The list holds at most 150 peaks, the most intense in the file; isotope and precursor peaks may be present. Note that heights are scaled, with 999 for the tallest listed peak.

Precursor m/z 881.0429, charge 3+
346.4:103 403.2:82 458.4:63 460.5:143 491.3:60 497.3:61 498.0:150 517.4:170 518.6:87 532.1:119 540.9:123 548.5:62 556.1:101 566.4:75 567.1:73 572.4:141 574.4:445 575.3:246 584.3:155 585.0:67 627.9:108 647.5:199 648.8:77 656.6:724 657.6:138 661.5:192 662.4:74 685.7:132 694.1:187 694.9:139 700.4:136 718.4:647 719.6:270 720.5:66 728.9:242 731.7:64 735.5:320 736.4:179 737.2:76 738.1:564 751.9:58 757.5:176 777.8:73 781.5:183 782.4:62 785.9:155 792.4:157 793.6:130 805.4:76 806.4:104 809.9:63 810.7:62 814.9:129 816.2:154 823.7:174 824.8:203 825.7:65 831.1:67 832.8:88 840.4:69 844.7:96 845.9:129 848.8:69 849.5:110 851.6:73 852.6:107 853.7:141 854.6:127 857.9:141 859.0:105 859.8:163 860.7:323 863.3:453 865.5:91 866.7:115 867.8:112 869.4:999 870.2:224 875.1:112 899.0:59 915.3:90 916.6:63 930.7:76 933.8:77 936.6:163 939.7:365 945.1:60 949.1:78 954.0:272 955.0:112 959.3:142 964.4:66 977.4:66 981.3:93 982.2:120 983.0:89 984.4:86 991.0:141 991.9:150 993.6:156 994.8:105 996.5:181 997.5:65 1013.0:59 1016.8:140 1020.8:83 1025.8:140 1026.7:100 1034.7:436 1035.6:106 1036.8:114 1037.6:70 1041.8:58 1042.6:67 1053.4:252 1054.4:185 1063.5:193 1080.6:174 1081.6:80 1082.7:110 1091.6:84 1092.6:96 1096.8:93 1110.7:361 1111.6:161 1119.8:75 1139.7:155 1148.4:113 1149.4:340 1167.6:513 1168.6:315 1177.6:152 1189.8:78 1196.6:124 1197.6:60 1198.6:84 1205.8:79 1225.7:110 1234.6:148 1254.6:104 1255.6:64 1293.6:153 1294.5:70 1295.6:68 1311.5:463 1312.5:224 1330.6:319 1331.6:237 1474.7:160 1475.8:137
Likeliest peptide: (tmt)-GGGGGGYGSGGSSYGSGGGS(fo)YGSGGGGGGGR, 75% / (tmt)-GGGGGGYGSGGSSYGS(fo)GGGSYGSGGGGGGGR, 10%
Positional isomers that this scan does not fully resolve.
From protein: Keratin, type II cytoskeletal 1 (KRT1, P04264)
Fragment ions, assuming the first: 346.4 y4, 403.2 y5, 458.4 b4, 460.5 y6, 517.4 y7, 572.4 b6, 574.4 y8, 584.3 y15++, 627.9 y16++, 656.6 y17++, 661.5 y9, 662.4 y9 isotope, 700.4 y10-H2O, 718.4 y10, 719.6 y10 isotope, 735.5 b7, 736.4 b7 isotope, 738.1 y18++ or b16++, 781.5 y19++, 792.4 b8, 823.7 b19++, 853.7 y21++, 936.6 b10, 991.0 b22++, 993.6 b11, 994.8 b11 isotope, 996.5 y12, 997.5 y12 isotope, 1034.7 b23++, 1080.6 b12, 1081.6 b12 isotope, 1091.6 b25++, 1092.6 y27++ or y14-H2O, 1110.7 y14, 1111.6 y14 isotope, 1149.4 y29++, 1167.6 y15 or b13, 1205.8 b29++, 1254.6 y16, 1255.6 y16 isotope, 1311.5 y17, 1312.5 y17 isotope, 1330.6 b14, 1331.6 b14 isotope, 1474.7 y18 or b16

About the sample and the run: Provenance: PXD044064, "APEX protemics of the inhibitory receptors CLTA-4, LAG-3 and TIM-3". Sample species: Mus musculus. Sample conditions: strain: CL4 TCR transgenic BALB/c; material: CD8+ cytotoxic T cells; medium: IL-2 medium; extract: streptavidin pull-down of APEX2 biotinylated proteins. Proteolytic enzyme: trypsin. Acquisition: CID on Orbitrap Fusion. Low-resolution MS/MS; allow 0.5 m/z on fragment masses.